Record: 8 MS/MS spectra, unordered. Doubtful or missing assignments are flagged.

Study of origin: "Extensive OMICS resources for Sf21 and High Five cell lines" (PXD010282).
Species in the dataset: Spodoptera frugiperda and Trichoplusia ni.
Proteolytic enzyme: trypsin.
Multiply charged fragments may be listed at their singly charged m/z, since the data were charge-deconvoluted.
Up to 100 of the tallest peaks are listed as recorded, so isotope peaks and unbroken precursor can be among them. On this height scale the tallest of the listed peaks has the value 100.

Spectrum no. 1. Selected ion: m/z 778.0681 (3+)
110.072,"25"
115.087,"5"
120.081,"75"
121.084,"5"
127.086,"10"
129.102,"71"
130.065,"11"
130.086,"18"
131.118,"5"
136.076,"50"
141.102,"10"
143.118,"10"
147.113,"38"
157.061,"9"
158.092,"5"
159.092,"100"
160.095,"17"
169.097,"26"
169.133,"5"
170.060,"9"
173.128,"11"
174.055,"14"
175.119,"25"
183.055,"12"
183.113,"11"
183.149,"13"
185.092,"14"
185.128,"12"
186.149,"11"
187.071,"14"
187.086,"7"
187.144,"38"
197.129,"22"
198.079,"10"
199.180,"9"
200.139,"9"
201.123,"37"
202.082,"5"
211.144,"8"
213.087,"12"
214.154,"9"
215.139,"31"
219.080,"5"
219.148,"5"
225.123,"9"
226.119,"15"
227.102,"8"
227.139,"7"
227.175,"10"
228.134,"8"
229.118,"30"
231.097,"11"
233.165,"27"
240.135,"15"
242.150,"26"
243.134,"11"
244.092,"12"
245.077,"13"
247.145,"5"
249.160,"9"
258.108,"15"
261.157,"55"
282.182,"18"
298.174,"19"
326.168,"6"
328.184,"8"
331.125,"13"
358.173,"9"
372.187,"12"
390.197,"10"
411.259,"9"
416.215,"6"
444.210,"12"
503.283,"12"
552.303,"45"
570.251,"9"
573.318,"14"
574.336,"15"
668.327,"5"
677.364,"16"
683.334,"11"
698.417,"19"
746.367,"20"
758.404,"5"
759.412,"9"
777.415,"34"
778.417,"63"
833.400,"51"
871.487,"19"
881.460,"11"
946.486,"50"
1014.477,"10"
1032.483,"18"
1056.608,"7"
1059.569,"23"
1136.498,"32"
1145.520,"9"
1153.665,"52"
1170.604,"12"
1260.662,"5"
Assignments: 129.102 y1-H2O, 261.157 y2, 833.400 y7, 946.486 y8, 147.113 y1, 1059.569 y9, 746.367 y6, 1032.483 b9, 130.086 y1-NH3, 240.135 b2-H2O, 331.125 int N[Deamidated]SQ, 1170.604 y10-NH3, 503.283 y4, 372.187 y3-H2O, 444.210 int N[Deamidated]SQI, 683.334 b6-H2O, 1014.477 b9-H2O, 390.197 y3, 570.251 b5-H2O
Potential peptides:
1. EKN[Deamidated]SQITTEIQILSNELENK (probable)
2. EKNSQ[Deamidated]ITTEIQILSNELENK (outside chance)
The peaks do not settle the modification site.
Chemical formula: C98H166N26O39 | Intensity explained: 25%

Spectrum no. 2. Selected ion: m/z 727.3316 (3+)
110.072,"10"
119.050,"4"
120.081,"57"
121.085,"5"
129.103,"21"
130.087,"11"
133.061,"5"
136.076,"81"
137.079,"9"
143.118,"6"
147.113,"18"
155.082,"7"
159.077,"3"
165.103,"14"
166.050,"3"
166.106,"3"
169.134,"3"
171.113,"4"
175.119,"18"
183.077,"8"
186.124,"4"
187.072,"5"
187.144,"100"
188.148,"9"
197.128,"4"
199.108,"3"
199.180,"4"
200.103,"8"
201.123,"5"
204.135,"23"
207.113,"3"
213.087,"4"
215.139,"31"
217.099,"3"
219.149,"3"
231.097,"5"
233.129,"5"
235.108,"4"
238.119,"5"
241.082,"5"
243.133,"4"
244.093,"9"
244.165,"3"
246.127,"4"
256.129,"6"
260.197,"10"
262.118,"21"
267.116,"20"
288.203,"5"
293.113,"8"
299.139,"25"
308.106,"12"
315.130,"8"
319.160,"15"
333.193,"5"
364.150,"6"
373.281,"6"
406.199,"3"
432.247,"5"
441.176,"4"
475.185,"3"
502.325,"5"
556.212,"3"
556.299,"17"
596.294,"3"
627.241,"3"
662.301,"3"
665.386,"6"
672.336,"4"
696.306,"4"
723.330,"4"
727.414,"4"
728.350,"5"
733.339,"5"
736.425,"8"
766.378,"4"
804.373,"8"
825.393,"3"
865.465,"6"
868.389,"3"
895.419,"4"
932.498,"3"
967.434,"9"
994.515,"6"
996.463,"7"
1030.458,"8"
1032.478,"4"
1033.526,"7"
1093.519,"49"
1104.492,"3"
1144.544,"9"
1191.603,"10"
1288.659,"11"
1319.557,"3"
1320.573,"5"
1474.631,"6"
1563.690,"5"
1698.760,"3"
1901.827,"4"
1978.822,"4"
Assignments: 187.144 a2, 136.076 imm Y, 215.139 b2, 204.135 y2, 129.103 y1-H2O, 147.113 y1, 319.160 y3, 130.087 y1-NH3, 110.072 imm H, 137.079 imm Y M+1, 188.148 a2 M+1, 967.434 y9, 804.373 y8, 315.130 int ADQ, 733.339 y7, 1320.573 y12, 432.247 y4, 696.306 y13++, 197.128 b2-H2O, 186.124 y2-H2O, 1104.492 y10, 662.301 y6
Potential peptides:
1. TLADQLM[Oxidation]ASEHYAADDIDGK (secure)
Chemical formula: C91H142N24O36S | Intensity explained: 40% | Species: Spodoptera frugiperda | Termini: one end was not made by the enzyme

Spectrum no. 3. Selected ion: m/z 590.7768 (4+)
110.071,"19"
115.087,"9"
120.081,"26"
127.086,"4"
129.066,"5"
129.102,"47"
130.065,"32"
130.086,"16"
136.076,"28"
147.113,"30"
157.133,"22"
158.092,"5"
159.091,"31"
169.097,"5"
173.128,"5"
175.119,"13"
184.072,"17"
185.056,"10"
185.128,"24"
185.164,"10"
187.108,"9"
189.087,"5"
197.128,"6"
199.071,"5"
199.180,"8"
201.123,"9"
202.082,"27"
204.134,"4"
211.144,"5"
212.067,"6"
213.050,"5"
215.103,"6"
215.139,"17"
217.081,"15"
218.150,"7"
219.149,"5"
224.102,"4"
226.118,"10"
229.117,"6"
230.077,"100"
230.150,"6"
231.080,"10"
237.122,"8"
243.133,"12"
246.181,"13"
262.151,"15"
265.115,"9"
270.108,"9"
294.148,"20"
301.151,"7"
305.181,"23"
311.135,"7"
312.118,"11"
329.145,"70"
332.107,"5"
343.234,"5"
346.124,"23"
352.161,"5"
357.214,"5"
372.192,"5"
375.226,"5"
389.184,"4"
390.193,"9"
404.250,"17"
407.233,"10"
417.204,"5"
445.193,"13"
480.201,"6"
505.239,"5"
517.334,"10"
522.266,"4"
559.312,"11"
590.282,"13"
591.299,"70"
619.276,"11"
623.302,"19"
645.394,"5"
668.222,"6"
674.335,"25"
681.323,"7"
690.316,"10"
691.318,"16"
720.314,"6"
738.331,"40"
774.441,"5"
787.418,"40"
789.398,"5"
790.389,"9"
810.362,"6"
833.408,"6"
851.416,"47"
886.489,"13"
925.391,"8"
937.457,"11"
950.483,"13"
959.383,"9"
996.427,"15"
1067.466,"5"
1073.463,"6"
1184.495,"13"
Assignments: 129.102 y1-H2O, 159.091 imm W, 147.113 y1, 136.076 imm Y, 305.181 y3, 110.071 imm H, 404.250 y4, 130.086 y1-NH3, 1184.495 b10, 690.316 y18+++, 517.334 y5, 959.383 b8, 201.123 y2-NH3, 218.150 y2, 480.201 b8++, 645.394 y6, 774.441 y7, 389.184 b3-H2O
Potential peptides:
1. YKDDANHDPQWSEEQIVSAK (secure)
Chemical formula: C102H150N28O37 | Intensity explained: 20% | Termini: one end was not made by the enzyme

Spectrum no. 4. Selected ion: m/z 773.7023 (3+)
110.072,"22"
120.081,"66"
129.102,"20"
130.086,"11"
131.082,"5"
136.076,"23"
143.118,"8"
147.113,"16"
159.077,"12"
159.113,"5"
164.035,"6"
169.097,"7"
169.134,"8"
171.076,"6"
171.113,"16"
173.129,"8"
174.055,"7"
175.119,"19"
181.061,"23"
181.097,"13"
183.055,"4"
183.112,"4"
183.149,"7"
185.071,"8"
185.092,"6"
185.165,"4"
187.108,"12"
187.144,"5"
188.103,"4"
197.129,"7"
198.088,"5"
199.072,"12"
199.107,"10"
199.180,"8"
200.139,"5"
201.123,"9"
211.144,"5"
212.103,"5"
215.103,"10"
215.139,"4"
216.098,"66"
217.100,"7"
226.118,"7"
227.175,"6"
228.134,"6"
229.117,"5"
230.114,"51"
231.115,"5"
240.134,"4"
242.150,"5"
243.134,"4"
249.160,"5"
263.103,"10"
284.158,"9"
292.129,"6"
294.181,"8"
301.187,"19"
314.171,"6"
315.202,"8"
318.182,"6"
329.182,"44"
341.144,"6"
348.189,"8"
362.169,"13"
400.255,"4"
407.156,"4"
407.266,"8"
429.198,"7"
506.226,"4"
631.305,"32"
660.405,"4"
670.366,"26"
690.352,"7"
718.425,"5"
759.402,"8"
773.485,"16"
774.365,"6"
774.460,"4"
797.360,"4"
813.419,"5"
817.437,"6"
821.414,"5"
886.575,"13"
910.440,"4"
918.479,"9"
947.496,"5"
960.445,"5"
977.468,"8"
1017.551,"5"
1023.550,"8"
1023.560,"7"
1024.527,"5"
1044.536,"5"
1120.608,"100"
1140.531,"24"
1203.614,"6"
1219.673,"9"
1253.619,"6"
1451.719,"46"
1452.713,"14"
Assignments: 120.081 imm F, 216.098 b2, 1451.719 y12, 631.305 y6, 1140.531 y9, 136.076 imm Y, 129.102 y1-H2O, 147.113 y1, 1452.713 y12 M+1, 362.169 int FDV, 199.072 b2-NH3, 130.086 y1-NH3, 348.189 y3, 759.402 y7, 977.468 y8, 217.100 b2 M+1, 1253.619 y10, 292.129 int SGF, 821.414 int PTIYW[Dioxidation]K, 198.088 b2-H2O, 960.445 y8-NH3, 188.103 a2
Potential peptides:
1. SQFDVSGFPTIYW[Dioxidation]KPADNSK (uncertain)

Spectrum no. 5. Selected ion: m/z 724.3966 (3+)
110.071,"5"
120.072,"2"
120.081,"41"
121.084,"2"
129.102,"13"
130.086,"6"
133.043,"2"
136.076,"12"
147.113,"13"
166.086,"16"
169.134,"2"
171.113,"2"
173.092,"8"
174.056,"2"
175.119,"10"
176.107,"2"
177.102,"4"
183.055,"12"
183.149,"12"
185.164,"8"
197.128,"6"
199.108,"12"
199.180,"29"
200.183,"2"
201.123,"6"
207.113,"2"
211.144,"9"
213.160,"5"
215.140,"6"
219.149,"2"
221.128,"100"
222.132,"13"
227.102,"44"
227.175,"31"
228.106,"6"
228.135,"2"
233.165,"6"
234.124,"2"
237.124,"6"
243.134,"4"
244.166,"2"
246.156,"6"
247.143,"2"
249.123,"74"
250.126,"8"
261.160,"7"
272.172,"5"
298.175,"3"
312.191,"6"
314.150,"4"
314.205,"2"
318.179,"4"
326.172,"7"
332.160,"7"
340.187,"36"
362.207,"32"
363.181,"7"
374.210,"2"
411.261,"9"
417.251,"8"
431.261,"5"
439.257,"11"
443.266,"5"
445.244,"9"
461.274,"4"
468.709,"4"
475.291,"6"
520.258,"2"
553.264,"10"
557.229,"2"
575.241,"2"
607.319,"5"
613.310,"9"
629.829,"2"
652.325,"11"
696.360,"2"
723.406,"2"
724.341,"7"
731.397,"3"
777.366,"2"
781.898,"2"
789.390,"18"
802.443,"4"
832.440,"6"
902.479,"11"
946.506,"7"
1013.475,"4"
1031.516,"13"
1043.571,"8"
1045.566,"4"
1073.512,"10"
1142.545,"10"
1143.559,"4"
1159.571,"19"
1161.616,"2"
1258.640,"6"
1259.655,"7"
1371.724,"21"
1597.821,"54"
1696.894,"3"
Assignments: 221.128 a2, 249.123 b2, 1597.821 y13, 227.102 int PE, 120.081 imm F, 340.187 int PEL, 362.207 b3, 227.175 int LI, 199.180 int LI-CO, 1371.724 y11, 1159.571 y9, 789.390 y6, 129.102 y1-H2O, 1031.516 y8, 222.132 a2 M+1, 147.113 y1, 199.108 int PE-CO, 902.479 y7, 439.257 int IVPE, 652.325 y5, 1142.545 y9-NH3, 553.264 y4, 250.126 b2 M+1, 173.092 y3-H2O++, 185.164 int IV-CO, 261.160 int FL, 326.172 int VPE, 197.128 int VP, 1258.640 y10, 130.086 y1-NH3, 215.140 int EL-CO, 233.165 int FL-CO, 228.106 int PE M+1, 475.291 b4, 213.160 int IV, 110.071 imm H, 243.134 int EL, 1696.894 y14, 121.084 imm F M+1, 169.134 int VP-CO, 228.135 int VQ, 696.360 int PELVQE, 200.183 int LI-CO M+1, 629.829 y10++
Potential peptides:
1. TFLIVPELVQELHVW[Trp->Kynurenin]TDK (probable)
Chemical formula: C102H159N23O29 | Intensity explained: 72%

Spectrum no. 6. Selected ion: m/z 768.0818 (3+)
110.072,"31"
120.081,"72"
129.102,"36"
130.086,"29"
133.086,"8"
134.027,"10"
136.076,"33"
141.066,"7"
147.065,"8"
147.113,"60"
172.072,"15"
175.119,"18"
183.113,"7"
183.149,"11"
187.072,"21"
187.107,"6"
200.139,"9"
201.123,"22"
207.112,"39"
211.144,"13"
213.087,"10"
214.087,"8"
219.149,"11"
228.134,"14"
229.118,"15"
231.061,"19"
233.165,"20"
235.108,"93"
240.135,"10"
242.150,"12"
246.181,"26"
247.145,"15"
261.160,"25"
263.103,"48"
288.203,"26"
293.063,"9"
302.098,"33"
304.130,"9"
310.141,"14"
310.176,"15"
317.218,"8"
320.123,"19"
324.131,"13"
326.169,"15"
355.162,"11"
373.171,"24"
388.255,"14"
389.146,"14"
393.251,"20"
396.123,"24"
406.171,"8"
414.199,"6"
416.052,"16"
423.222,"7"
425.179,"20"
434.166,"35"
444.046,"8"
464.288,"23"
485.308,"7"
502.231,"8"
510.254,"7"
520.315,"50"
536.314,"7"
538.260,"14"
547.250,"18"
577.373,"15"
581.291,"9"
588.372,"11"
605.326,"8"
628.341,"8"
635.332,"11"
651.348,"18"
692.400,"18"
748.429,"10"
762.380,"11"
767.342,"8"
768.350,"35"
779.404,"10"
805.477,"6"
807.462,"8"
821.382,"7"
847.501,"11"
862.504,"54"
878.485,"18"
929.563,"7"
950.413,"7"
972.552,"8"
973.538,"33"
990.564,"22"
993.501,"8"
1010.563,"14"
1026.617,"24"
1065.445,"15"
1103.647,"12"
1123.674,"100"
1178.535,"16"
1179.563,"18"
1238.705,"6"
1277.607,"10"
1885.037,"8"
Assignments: 1123.674 y11, 147.113 y1, 129.102 y1-H2O, 302.098 b3, 110.072 imm H, 130.086 y1-NH3, 246.181 y2, 1026.617 y10, 187.072 b2, 425.179 int THAD, 1179.563 b11, 326.169 int PDL, 310.141 int DPP, 388.255 y4, 324.131 int HAD, 242.150 int AAV, 588.372 y6, 993.501 b9, 1885.037 y18-NH3, 317.218 y3, 423.222 int PPDL, 929.563 y9, 1238.705 y12
Potential peptides:
1. AN[Deamidated]DVQLLTHADPPDLLSIAAVK (secure)
Chemical formula: C102H168N26O34 | Intensity explained: 28%

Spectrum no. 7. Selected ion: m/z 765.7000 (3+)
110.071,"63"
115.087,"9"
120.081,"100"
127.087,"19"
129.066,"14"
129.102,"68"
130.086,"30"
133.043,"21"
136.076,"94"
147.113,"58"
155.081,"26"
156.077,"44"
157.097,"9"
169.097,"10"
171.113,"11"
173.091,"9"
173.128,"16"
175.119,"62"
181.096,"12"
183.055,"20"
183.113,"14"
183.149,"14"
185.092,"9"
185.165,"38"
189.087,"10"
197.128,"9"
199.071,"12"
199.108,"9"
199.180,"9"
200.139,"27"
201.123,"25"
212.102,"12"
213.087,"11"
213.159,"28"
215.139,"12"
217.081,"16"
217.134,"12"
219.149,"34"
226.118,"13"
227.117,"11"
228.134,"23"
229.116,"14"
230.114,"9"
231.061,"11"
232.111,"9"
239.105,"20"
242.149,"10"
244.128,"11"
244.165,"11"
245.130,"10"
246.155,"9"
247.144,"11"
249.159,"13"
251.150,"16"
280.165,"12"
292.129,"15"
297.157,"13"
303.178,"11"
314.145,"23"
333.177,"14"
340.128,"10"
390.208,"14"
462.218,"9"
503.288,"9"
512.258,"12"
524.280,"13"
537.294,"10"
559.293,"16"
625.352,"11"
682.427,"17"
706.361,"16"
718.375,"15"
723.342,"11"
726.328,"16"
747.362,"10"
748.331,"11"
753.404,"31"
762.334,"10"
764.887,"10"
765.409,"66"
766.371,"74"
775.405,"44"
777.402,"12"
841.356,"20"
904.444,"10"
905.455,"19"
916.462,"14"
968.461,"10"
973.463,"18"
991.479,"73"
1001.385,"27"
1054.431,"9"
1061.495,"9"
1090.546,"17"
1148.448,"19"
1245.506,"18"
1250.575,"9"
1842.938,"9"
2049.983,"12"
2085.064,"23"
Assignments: 120.081 imm F, 136.076 imm Y, 991.479 y10, 110.071 imm H, 175.119 y1, 775.405 y8, 753.404 b6, 133.043 imm C(cam), 973.463 y10-H2O, 1090.546 y11, 251.150 b2, 718.375 y7, 390.208 y4, 916.462 b7, 512.258 b4, 303.178 y3, 625.352 b5, 904.444 y9, 1250.575 y12, 503.288 y5, 246.155 y2
Potential peptides:
1. IHFNLQYQ[Deamidated]C[Carbamidomethyl]VSEGSQLSGAR (favoured)
2. IHFNLQYQC[Carbamidomethyl]VSEGSQLSGAR via the M+1 peak (outside chance)
A deamidated peptide is hard to tell from a heavier isotope of the unmodified one.

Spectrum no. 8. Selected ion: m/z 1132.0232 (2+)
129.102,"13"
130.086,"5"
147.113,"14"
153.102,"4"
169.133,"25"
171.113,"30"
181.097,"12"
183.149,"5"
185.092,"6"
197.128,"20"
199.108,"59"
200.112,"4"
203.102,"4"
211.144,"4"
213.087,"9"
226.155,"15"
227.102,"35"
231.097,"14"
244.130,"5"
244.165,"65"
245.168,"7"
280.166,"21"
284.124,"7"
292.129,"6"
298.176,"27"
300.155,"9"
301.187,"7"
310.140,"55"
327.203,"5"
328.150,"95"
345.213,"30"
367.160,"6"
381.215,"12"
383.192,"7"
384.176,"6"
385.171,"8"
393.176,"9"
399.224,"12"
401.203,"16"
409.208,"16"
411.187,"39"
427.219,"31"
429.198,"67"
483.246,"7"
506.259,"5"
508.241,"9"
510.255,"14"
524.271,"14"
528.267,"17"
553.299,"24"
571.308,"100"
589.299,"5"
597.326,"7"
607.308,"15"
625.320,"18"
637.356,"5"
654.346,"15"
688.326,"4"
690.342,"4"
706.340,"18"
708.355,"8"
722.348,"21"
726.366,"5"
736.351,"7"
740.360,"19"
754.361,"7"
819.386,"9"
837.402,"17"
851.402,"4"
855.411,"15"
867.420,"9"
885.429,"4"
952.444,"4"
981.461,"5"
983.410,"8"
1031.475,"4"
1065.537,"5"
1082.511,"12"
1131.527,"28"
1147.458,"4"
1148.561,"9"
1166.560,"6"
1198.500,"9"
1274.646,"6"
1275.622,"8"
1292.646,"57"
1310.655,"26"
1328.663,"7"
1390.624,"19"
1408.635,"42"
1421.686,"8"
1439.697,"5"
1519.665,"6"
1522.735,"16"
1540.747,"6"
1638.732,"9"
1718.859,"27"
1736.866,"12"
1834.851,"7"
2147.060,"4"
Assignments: 571.308 y5, 328.150 b3, 429.198 b4, 244.165 y2, 199.108 b2, 310.140 b3-H2O, 1408.635 y13, 411.187 b4-H2O, 227.102 int PE, 427.219 int ETPV, 171.113 a2, 345.213 y3, 298.176 int TPV, 1310.655 y13-H3PO4, 169.133 int PV-CO, 553.299 y5-H2O, 280.166 int TPV-H2O, 197.128 int PV, 1390.624 y13-H2O, 625.320 b6, 837.402 b8-H2O, 401.203 a4, 226.155 y2-H2O, 654.346 y6-H3PO4, 607.308 b6-H2O, 855.411 b8, 147.113 y1, 231.097 int ET, 524.271 int PETPV, 129.102 y1-H2O, 1736.866 y17-H3PO4, 399.224 int TPVT, 181.097 b2-H2O, 300.155 a3, 1198.500 y11, 213.087 int ET-H2O, 508.241 b5-H2O, 1638.732 y15, 983.410 y9, 708.355 b7-H2O, 597.326 a6, 245.168 y2 M+1, 1834.851 y17, 1540.747 y15-H3PO4, 1519.665 y14-H2O, 1065.537 b10, 1439.697 y14-H3PO4, 726.366 b7, 130.086 y1-NH3, 183.149 int PI-CO, 327.203 y3-H2O, 637.356 int PVTEPI, 885.429 y9-H3PO4, 200.112 b2 M+1, 211.144 int PI, 203.102 int ET-CO
Potential peptides:
1. TPETPVTEPITNGSST[Phospho]PETPK (probable)
2. TPETPVTEPITNGSS[Phospho]TPETPK (outside chance)
The peaks do not settle the modification site.
Chemical formula: C93H152N23O40P | Intensity explained: 72%